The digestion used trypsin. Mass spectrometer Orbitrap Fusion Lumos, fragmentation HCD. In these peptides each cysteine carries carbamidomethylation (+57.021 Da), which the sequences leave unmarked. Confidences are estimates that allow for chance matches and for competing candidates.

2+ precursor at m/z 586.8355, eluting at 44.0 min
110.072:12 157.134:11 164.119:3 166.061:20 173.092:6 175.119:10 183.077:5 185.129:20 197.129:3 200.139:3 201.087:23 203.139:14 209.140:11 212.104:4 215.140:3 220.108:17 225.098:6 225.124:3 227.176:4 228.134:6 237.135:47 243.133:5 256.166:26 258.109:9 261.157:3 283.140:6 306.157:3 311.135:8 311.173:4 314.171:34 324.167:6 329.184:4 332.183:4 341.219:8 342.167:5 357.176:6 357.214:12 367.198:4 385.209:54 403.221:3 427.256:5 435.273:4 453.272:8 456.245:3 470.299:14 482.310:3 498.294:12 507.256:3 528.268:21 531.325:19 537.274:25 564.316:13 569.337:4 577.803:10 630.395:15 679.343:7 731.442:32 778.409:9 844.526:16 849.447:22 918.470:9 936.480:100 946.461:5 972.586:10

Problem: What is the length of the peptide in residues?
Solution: 12 residues.

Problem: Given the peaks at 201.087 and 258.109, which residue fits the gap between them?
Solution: For a gap of 57.022, the match is glycine (G), with residue mass 57.021.

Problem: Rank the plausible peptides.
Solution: {"EAGALTVGVVTR": "almost certain"}

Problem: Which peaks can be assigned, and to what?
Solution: 731.44 y7; 256.17 int VGV; 201.09 b2; 531.33 y5; 844.53 y8; 630.40 y6; 357.21 int TVGV; 972.59 y10; 175.12 y1; 258.11 b3; 311.14 b4-H2O; 173.09 a2; 183.08 b2-H2O

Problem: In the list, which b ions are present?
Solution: b2 and b3.

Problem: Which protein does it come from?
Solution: Cell division protein FtsZ (ftsZ, Q2RK72), residues 124 to 135 (other genes whose proteins hold it: 1).